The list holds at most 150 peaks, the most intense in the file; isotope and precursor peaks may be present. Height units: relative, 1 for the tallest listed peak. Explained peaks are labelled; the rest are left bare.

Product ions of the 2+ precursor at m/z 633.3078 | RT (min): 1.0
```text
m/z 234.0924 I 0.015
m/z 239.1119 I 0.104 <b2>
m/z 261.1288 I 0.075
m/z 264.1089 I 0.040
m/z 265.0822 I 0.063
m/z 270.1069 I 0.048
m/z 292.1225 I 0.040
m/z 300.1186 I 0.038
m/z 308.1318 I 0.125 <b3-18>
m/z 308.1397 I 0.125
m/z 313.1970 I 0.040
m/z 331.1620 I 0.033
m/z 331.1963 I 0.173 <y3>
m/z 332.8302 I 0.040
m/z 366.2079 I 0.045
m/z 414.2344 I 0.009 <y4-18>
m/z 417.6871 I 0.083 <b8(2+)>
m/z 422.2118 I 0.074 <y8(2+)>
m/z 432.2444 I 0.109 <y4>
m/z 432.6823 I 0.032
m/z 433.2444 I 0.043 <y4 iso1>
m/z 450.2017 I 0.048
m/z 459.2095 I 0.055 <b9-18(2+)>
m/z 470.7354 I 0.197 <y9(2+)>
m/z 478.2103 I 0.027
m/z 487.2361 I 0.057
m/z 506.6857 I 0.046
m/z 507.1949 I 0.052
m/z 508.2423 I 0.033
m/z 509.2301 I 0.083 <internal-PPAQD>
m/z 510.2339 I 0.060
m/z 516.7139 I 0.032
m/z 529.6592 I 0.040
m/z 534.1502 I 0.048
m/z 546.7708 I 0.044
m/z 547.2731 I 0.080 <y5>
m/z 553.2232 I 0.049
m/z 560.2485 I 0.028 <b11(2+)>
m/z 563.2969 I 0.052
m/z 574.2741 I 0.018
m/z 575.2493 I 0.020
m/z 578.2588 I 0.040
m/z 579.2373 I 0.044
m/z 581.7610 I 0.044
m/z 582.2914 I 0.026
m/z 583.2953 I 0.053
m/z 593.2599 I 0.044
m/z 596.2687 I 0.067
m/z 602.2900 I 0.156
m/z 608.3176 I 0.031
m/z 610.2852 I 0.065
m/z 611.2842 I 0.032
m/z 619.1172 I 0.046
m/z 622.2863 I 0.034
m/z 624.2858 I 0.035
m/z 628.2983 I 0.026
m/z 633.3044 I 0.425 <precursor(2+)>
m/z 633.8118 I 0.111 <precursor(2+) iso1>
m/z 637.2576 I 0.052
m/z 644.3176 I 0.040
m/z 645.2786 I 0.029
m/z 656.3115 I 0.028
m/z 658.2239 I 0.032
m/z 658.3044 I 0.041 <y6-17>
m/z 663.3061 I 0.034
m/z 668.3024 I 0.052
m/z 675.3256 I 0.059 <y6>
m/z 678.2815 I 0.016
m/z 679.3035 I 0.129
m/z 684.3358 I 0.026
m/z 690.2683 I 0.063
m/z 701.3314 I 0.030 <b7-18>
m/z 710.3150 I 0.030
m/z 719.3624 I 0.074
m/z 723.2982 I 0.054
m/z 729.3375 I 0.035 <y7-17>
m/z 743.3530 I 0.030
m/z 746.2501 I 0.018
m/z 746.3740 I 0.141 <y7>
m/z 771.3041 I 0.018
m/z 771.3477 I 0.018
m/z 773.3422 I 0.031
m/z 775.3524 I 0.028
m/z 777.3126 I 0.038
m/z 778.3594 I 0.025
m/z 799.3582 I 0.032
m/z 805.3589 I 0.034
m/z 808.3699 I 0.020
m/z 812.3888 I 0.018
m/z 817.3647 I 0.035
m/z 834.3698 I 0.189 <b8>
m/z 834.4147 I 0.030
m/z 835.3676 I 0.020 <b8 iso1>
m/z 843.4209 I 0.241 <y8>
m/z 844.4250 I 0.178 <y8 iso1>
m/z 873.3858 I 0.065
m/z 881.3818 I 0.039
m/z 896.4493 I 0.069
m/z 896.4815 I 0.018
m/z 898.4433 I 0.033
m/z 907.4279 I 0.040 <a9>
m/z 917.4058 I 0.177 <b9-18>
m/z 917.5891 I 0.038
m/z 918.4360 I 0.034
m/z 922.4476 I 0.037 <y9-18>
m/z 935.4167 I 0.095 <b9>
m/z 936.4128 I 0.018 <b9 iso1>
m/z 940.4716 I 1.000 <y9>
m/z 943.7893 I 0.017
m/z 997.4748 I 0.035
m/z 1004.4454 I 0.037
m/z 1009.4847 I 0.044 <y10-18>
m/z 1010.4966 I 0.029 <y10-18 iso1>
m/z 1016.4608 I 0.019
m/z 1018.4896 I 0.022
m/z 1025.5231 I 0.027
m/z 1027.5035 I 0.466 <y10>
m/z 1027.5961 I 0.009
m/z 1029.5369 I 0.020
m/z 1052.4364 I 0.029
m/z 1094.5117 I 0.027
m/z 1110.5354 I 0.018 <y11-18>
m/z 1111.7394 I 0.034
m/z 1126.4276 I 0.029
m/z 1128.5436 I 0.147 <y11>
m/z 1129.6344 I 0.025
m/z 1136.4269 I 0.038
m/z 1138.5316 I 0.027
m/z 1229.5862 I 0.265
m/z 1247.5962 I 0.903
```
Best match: HTSPPAQDTPSK
Conf.: almost certain
Runners-up: none
PTMs: none; Monoisotopic mass: 1264.6048 Da; Mass error: -2.9 ppm; Intensity explained: 49%; Source protein: Bone morphogenetic protein 7-like (gsdf, A0A673Y362); Observed mass: 1264.601 Da

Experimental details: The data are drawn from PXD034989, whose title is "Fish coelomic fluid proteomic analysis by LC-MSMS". Digestion was done with trypsin. Mass spectrometer: timsTOF Pro.